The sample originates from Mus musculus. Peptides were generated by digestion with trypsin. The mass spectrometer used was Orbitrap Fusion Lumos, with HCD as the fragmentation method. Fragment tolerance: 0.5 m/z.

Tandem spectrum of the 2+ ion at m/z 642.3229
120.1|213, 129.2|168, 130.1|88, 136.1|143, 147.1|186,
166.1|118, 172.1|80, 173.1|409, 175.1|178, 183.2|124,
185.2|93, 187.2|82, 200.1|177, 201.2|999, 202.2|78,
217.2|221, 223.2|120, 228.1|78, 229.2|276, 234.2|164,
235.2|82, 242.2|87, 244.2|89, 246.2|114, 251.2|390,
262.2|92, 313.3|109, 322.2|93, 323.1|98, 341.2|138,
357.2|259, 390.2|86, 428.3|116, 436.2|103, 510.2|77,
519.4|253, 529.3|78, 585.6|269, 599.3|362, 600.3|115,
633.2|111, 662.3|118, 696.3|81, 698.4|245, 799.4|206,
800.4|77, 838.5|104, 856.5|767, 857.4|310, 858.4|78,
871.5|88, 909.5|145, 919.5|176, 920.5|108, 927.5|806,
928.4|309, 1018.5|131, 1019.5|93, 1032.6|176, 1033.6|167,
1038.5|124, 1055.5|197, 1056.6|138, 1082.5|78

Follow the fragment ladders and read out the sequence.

Precursor m/z 642.3229, charge 2+, neutral mass 1282.631 Da.

The y series goes from the C-terminus, and its starting value is water plus a proton (19.018):
y1 175.1: +156.1 = R
y2 322.2: +147.1 = F
y3 436.2: +114.0 = N
y4 599.3: +163.1 = Y
y5 698.4: +99.1 = V
y6 799.4: +101.0 = T
y7 856.5: +57.1 = G
y8 927.5: +71.0 = A
y9 1055.5: +128.0 = K/Q
From the final y ion to the whole peptide (MH+): 228.1 = a mass that would fit D + L/I, or E + V, or M + P, or N + N

b ions, from the N-terminus, starting at a proton (1.007):
b2 229.2: +228.2 = a mass that would fit D + L/I, or E + V, or M + P, or N + N
b3 357.2: +128.0 = K/Q
b4 428.3: +71.1 = A

Combined: <gap 228.2>(K/Q)AGTVYNFR. These steps give only the mass of each gap.

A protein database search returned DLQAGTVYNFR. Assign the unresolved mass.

Gap 228.2 -> DL (228.111)
Whole peptide: calculated 1282.631 Da, measured 1282.631.

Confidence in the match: high
Peak assignments: Imm-F 120.1 | Imm-Y 136.1 | y1 175.1 | a2 201.2 | b2 229.2 | y2 322.2 | b3 357.2 | b4 428.3 | y3 436.2 | y4 599.3 | y4 isotope 600.3 | precursor-H2O++ 633.2 | y5 698.4 | y6 799.4 | y6 isotope 800.4 | y7-H2O 838.5 | y7 856.5 | y7 isotope 857.4 | y8-H2O 909.5 | y8 927.5 | y8 isotope 928.4 | y9-NH3 1038.5 | y9 1055.5 | y9 isotope 1056.6